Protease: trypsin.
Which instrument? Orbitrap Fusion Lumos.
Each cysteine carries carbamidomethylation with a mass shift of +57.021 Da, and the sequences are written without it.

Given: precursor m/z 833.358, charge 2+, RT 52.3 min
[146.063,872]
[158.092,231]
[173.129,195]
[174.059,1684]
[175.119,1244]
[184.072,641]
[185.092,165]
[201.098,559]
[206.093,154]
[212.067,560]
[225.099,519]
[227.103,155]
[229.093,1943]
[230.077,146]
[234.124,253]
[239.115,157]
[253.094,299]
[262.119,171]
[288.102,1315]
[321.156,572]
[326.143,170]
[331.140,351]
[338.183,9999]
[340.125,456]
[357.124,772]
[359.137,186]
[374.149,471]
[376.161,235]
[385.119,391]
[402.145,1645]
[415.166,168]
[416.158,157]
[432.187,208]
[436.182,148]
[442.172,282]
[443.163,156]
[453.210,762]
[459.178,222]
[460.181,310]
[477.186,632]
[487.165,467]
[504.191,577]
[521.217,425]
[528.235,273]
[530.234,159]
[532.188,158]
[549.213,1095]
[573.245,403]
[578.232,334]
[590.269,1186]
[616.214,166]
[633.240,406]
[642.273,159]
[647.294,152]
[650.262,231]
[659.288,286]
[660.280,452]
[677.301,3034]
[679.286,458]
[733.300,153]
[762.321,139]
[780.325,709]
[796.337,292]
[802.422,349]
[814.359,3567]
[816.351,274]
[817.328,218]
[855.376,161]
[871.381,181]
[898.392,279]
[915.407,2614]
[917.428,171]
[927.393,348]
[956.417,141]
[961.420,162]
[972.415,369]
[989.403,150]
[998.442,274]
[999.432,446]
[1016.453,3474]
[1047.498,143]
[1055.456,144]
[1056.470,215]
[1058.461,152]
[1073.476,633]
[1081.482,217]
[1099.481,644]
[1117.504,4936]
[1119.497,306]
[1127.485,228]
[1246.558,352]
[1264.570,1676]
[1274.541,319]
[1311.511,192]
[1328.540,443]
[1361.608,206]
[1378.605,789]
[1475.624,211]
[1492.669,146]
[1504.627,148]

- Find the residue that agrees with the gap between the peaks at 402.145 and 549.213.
  The observed gap, 147.068, agrees with the residue mass of phenylalanine (F), 147.068.

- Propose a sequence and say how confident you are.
  (+42.01)-MNNFTTTHSHDYR - almost certain

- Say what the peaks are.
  {"175.119": "y1", "338.183": "y2", "453.210": "y3", "590.269": "y4", "677.301": "y5", "814.359": "y6", "915.407": "y7", "1016.453": "y8", "1117.504": "y9", "1264.570": "y10", "1378.605": "y11", "1492.669": "y12", "174.059": "b1", "288.102": "b2", "402.145": "b3", "549.213": "b4", "650.262": "b5", "1328.540": "b11", "158.092": "y1-NH3", "321.156": "y2-NH3", "436.182": "y3-NH3", "573.245": "y4-NH3", "659.288": "y5-H2O", "660.280": "y5-NH3", "998.442": "y8-H2O", "999.432": "y8-NH3", "1246.558": "y10-H2O", "1475.624": "y12-NH3", "385.119": "b3-NH3", "532.188": "b4-NH3", "633.240": "b5-NH3", "733.300": "b6-H2O", "1311.511": "b11-NH3", "146.063": "a1", "374.149": "a3", "521.217": "a4", "201.098": "internal NN-CO", "225.099": "internal HS", "229.093": "internal NN", "234.124": "internal NF-CO", "239.115": "internal TH", "253.094": "internal HD", "262.119": "internal NF", "326.143": "internal THS", "340.125": "internal SHD", "376.161": "internal NNF", "416.158": "internal HDY", "477.186": "internal HSHD"}

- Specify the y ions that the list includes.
  y1, y2, y3, y4, y5, y6, y7, y8, y9, y10, y11 and y12.